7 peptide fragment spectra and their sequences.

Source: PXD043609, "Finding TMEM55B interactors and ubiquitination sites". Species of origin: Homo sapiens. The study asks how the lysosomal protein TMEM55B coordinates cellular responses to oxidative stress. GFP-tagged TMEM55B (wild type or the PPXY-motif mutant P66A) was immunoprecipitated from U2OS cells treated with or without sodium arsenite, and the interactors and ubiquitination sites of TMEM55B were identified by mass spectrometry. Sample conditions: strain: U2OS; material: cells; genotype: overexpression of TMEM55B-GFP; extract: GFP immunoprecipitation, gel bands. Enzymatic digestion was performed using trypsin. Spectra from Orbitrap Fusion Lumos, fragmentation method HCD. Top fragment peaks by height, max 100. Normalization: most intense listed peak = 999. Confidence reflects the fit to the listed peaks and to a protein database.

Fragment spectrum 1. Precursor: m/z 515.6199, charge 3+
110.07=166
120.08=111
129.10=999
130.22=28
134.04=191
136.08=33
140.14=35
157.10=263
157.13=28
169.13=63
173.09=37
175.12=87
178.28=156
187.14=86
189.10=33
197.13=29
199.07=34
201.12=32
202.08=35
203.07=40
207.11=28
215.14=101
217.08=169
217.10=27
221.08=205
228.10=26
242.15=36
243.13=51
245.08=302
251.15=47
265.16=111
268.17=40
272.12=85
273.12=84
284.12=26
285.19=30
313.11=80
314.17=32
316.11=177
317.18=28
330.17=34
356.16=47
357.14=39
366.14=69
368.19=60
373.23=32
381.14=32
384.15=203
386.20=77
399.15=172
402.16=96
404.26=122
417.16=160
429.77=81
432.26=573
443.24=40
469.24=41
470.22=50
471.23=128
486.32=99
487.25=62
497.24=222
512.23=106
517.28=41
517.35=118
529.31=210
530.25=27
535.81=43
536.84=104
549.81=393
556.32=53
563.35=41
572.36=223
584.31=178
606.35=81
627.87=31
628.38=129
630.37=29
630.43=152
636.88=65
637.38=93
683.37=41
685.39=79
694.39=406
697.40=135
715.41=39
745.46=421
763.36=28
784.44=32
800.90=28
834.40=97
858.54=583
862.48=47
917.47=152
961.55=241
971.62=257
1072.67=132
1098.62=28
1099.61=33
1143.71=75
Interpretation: KGVFPVSFVHILSD
Chance of being right: 99%
Molecular formula: C74H113N17O19 | Calculated mass: 1543.8399 Da | Precursor mass error: -1.3 ppm | Intensity explained: 27% | Taxon: Homo sapiens
Fragment ions: 134.04 -> y1 | 221.08 -> y2 | 683.37 -> y6 | 917.47 -> y8 | 285.19 -> b3 | 432.26 -> b4 | 529.31 -> b5 | 265.16 -> b5²⁺ | 628.38 -> b6 | 715.41 -> b7 | 862.48 -> b8 | 961.55 -> b9 | 1098.62 -> b10 | 549.81 -> b10²⁺ | 606.35 -> b11²⁺ | 203.07 -> y2-H2O | 268.17 -> b3-NH3 | 697.40 -> b7-H2O | 471.23 -> internal SFVH | 110.07 -> immonium H | 120.08 -> immonium F

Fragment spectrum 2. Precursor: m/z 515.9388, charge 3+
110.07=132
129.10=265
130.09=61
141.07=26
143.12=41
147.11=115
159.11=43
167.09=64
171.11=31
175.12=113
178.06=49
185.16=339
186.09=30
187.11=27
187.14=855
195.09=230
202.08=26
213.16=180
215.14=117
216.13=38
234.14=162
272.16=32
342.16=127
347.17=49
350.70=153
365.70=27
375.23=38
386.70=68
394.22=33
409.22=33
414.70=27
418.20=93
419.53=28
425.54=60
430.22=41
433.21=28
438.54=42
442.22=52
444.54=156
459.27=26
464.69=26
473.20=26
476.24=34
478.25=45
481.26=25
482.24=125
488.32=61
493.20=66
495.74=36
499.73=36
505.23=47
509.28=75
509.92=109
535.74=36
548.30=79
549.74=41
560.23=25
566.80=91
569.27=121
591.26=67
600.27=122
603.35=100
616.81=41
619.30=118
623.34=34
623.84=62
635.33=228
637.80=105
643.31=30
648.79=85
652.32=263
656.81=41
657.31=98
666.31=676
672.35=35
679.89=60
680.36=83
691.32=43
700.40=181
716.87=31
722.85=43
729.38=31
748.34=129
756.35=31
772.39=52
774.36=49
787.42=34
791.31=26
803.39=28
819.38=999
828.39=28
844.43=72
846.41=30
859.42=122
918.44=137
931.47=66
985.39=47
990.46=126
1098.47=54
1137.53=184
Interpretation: HKYVSGSSPDLVTR
Chance of being right: 90%
Molecular formula: C67H108N20O22 | Calculated mass: 1544.7947 Da | Precursor mass error: -0.1 ppm | Intensity explained: 10% | Taxon: Homo sapiens
Fragment ions: 175.12 -> y1 | 375.23 -> y3 | 488.32 -> y4 | 603.35 -> y5 | 700.40 -> y6 | 350.70 -> y6²⁺ | 787.42 -> y7 | 394.22 -> y7²⁺ | 672.35 -> b6 | 846.41 -> b8 | 828.39 -> b8-H2O | 414.70 -> b8-H2O²⁺ | 110.07 -> immonium H

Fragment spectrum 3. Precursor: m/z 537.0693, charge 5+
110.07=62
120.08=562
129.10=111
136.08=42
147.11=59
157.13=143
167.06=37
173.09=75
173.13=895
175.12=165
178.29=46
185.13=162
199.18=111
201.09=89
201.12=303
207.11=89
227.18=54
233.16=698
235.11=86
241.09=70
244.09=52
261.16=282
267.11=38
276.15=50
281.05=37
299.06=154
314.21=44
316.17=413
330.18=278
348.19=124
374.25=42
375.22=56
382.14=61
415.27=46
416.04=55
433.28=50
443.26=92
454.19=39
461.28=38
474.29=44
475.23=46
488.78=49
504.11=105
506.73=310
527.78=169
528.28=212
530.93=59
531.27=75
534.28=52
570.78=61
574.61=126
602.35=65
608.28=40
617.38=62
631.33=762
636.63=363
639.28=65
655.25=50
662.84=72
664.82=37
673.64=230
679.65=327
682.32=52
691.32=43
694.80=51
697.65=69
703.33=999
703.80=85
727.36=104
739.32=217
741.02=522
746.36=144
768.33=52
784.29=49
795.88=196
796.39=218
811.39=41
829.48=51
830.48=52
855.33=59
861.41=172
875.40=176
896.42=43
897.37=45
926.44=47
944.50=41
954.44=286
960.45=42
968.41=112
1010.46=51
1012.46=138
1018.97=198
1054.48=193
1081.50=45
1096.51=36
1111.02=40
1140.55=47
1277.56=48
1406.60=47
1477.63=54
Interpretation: IFSIIAEGEMHEAIKHEDPC[+57.0215]AKR
Chance of being right: 99%
Molecular formula: C116H185N33O36S2 | Calculated mass: 2680.3101 Da | Precursor mass error: -0.0 ppm | Intensity explained: 73% | Taxon: Homo sapiens
Fragment ions: 175.12 -> y1 | 374.25 -> y3 | 534.28 -> y4 | 631.33 -> y5 | 316.17 -> y5²⁺ | 746.36 -> y6 | 875.40 -> y7 | 1012.46 -> y8 | 506.73 -> y8²⁺ | 1140.55 -> y9 | 570.78 -> y9²⁺ | 662.84 -> y11²⁺ | 727.36 -> y12²⁺ | 530.93 -> y13³⁺ | 861.41 -> y14²⁺ | 574.61 -> y14³⁺ | 954.44 -> y16²⁺ | 636.63 -> y16³⁺ | 1018.97 -> y17²⁺ | 679.65 -> y17³⁺ | 1054.48 -> y18²⁺ | 703.33 -> y18³⁺ | 1111.02 -> y19²⁺ | 741.02 -> y19³⁺ | 261.16 -> b2 | 348.19 -> b3 | 461.28 -> b4 | 1010.46 -> y17-NH3²⁺ | 330.18 -> b3-H2O | 443.26 -> b4-H2O | 233.16 -> a2 | 433.28 -> a4 | 157.13 -> internal IA-CO | 173.09 -> internal AE-CO | 173.13 -> internal SI-CO | 185.13 -> internal IA | 199.18 -> internal II-CO | 201.09 -> internal AE | 201.12 -> internal SI | 207.11 -> internal FS-CO | 227.18 -> internal II | 235.11 -> internal FS | 267.11 -> internal HE | 314.21 -> internal SII | 382.14 -> internal HED | 110.07 -> immonium H | 120.08 -> immonium F | 531.27 -> y13³⁺ 13C

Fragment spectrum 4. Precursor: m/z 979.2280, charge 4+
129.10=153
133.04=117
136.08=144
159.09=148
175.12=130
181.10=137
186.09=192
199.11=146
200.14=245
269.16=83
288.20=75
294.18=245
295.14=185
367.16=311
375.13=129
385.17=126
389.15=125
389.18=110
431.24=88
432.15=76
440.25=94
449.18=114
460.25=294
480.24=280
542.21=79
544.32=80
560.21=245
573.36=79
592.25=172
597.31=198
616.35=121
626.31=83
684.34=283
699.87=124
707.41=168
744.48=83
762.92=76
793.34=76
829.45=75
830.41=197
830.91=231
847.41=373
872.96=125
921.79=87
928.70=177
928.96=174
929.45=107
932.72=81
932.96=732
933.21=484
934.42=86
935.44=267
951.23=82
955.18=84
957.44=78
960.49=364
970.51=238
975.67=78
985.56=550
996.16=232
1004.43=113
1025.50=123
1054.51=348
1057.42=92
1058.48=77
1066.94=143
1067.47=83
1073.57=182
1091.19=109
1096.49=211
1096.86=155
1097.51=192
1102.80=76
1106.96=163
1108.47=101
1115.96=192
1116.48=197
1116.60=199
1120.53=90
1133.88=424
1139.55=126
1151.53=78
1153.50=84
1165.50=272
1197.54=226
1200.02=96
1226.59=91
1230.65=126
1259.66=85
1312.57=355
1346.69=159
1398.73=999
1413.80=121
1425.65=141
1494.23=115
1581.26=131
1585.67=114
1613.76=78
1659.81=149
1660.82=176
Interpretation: DAPTIQQSSPGSSLRLEEEAGTPSESWLLYSHPTSR
Chance of being right: 90%
Molecular formula: C168H261N47O61 | Calculated mass: 3912.8766 Da | Precursor mass error: +1.6 ppm | Intensity explained: 27% | Taxon: Homo sapiens
Fragment ions: 175.12 -> y1 | 460.25 -> y4 | 597.31 -> y5 | 684.34 -> y6 | 847.41 -> y7 | 960.49 -> y8 | 1073.57 -> y9 | 1259.66 -> y10 | 1346.69 -> y11 | 1659.81 -> y14 | 830.41 -> y14²⁺ | 996.16 -> y27³⁺ | 1096.86 -> y30³⁺ | 1139.55 -> y31³⁺ | 932.72 -> y34⁴⁺ | 385.17 -> b4 | 626.31 -> b6 | 1025.50 -> b10 | 367.16 -> b4-H2O | 480.24 -> b5-H2O | 1151.53 -> b12-H2O | 440.25 -> internal PTIQ | 136.08 -> immonium Y | 159.09 -> immonium W | 830.91 -> y14²⁺ 13C | 1660.82 -> y14 13C

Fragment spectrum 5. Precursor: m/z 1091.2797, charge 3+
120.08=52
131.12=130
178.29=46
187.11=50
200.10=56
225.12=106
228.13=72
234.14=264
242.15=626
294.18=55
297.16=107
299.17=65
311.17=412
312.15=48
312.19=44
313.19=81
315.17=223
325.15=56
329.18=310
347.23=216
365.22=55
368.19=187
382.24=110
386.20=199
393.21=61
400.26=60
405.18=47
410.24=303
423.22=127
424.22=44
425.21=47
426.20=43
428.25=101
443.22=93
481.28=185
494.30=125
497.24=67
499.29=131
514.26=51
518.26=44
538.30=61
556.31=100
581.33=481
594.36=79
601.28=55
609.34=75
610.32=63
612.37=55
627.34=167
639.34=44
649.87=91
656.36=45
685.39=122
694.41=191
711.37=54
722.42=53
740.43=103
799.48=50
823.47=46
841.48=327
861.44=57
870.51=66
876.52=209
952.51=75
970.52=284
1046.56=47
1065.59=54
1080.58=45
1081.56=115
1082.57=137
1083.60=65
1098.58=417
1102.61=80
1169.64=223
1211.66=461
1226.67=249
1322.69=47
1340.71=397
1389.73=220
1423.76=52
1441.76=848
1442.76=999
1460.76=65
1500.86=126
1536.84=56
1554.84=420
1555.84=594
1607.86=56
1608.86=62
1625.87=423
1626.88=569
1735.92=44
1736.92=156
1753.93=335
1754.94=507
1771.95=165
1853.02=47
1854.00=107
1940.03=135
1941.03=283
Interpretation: TPLPSAPVLPELTAIPLTAYGPMAAAAAAAAVVR
Chance of being right: 90%
Molecular formula: C150H247N37O42S | Calculated mass: 3270.8050 Da | Precursor mass error: +3.7 ppm | Intensity explained: 14% | Taxon: Homo sapiens
Fragment ions: 799.48 -> y9 | 870.51 -> y10 | 1169.64 -> y13 | 1226.67 -> y14 | 1389.73 -> y15 | 1460.76 -> y16 | 1771.95 -> y19 | 312.19 -> b3 | 876.52 -> b9 | 1102.61 -> b11 | 1500.86 -> b15 | 1753.93 -> y19-H2O | 1754.94 -> y19-NH3 | 294.18 -> b3-H2O

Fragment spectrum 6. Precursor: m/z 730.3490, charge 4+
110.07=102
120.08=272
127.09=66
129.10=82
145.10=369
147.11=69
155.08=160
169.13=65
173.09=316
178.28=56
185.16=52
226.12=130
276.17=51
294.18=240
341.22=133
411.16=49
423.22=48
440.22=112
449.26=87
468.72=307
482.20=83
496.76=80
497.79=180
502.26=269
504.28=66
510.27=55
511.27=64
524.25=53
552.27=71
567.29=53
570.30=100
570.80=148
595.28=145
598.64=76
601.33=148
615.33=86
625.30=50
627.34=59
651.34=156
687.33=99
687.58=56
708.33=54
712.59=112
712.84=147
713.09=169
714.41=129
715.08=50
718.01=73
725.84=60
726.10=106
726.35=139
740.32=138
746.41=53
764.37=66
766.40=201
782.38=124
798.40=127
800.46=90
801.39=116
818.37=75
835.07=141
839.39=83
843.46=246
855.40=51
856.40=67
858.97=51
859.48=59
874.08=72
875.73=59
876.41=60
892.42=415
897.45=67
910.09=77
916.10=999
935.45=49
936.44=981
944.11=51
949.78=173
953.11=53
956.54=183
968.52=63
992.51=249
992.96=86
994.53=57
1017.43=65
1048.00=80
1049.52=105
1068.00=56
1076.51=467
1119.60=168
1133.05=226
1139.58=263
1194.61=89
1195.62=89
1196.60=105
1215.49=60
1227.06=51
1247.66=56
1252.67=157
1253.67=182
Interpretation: ATAGDTHLGGEDFDNRLVNHFVEEFK
Chance of being right: 99%
Molecular formula: C128H188N36O43 | Calculated mass: 2917.3631 Da | Precursor mass error: +1.3 ppm | Intensity explained: 47% | Taxon: Homo sapiens
Fragment ions: 147.11 -> y1 | 294.18 -> y2 | 423.22 -> y3 | 552.27 -> y4 | 651.34 -> y5 | 798.40 -> y6 | 766.40 -> y12²⁺ | 511.27 -> y12³⁺ | 897.45 -> y14²⁺ | 598.64 -> y14³⁺ | 1048.00 -> y17²⁺ | 1076.51 -> y18²⁺ | 718.01 -> y18³⁺ | 1133.05 -> y19²⁺ | 801.39 -> y20³⁺ | 835.07 -> y21³⁺ | 892.42 -> y23³⁺ | 916.10 -> y24³⁺ | 687.33 -> y24⁴⁺ | 949.78 -> y25³⁺ | 712.59 -> y25⁴⁺ | 173.09 -> b2 | 875.73 -> b24³⁺ | 129.10 -> y1-H2O | 276.17 -> y2-H2O | 1068.00 -> y18-NH3²⁺ | 155.08 -> b2-H2O | 226.12 -> b3-H2O | 145.10 -> a2 | 725.84 -> p-H2O⁴⁺ | 726.10 -> p-NH3⁴⁺ | 411.16 -> internal GDTH | 110.07 -> immonium H | 120.08 -> immonium F | 687.58 -> y24⁴⁺ 13C | 712.84 -> y25⁴⁺ 13C | 713.09 -> y25⁴⁺ 13C2 | 726.35 -> p-NH3⁴⁺ 13C

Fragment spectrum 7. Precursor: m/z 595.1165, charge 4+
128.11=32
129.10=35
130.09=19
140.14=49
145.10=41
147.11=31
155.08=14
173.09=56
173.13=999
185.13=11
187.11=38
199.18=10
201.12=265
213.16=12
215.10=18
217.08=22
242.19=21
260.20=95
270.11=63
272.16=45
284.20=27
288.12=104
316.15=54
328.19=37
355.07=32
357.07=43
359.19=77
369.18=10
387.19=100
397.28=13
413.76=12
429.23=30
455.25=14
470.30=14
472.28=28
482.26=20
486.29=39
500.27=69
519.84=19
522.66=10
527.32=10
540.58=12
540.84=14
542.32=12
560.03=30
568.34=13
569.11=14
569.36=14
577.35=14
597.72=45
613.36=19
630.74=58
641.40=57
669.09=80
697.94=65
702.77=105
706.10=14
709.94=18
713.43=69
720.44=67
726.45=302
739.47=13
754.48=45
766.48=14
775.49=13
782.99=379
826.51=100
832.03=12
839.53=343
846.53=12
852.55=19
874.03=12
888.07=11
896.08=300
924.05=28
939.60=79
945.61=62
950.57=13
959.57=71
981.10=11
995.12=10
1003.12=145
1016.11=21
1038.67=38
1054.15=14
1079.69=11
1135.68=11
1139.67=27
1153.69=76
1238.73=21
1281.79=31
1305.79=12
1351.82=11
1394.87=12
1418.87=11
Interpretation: SIATDVLLGLLKDVLLARPELK
Chance of being right: 99%
Molecular formula: C109H193N27O31 | Calculated mass: 2376.4356 Da | Precursor mass error: +0.6 ppm | Intensity explained: 83% | Taxon: Homo sapiens
Fragment ions: 147.11 -> y1 | 260.20 -> y2 | 486.29 -> y4 | 713.43 -> y6 | 826.51 -> y7 | 413.76 -> y7²⁺ | 939.60 -> y8 | 470.30 -> y8²⁺ | 1038.67 -> y9 | 519.84 -> y9²⁺ | 1153.69 -> y10 | 577.35 -> y10²⁺ | 1281.79 -> y11 | 641.40 -> y11²⁺ | 1394.87 -> y12 | 697.94 -> y12²⁺ | 754.48 -> y13²⁺ | 782.99 -> y14²⁺ | 839.53 -> y15²⁺ | 560.03 -> y15³⁺ | 896.08 -> y16²⁺ | 597.72 -> y16³⁺ | 945.61 -> y17²⁺ | 630.74 -> y17³⁺ | 1003.12 -> y18²⁺ | 669.09 -> y18³⁺ | 702.77 -> y19³⁺ | 726.45 -> y20³⁺ | 201.12 -> b2 | 272.16 -> b3 | 995.12 -> b19²⁺ | 129.10 -> y1-H2O | 130.09 -> y1-NH3 | 242.19 -> y2-H2O | 1135.68 -> y10-H2O | 173.13 -> a2 | 145.10 -> internal AT-CO | 155.08 -> internal AT-H2O | 173.09 -> internal AT | 185.13 -> internal IA | 187.11 -> internal DV-CO | 213.16 -> internal VL | 215.10 -> internal DV | 217.08 -> internal TD | 270.11 -> internal ATD-H2O | 284.20 -> internal LLG | 288.12 -> internal ATD | 316.15 -> internal TDV | 328.19 -> internal DVL | 387.19 -> internal ATDV | 397.28 -> internal LLGL | 429.23 -> internal TDVL